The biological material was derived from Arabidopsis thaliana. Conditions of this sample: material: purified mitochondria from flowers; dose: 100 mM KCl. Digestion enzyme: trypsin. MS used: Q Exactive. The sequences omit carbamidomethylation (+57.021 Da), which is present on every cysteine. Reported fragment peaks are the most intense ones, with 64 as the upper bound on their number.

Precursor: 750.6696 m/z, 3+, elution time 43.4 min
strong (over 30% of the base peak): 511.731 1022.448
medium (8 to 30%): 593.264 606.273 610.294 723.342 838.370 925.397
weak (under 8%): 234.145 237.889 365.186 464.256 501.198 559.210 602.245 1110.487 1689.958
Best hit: QKNAANPSSDNTPSDSGDVMSK [90%]
Mods: none; Formula: C88H144N28O39S; Calculated monoisotopic mass: 2248.9866 Da; Error: +0.2 ppm; Intensity explained: 88%; Bond coverage: 7 of 21; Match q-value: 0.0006
Fragment ions:
234.145 → y2+
365.186 → y3+
464.256 → y4+
501.198 → int. PSSDN
511.731 → y10++
602.245 → int. PSSDNT
606.273 → b12-NH3++
610.294 → b6-NH3+
723.342 → y7+
838.370 → y8+
925.397 → y9+
1022.448 → y10+
1110.487 → b11-NH3+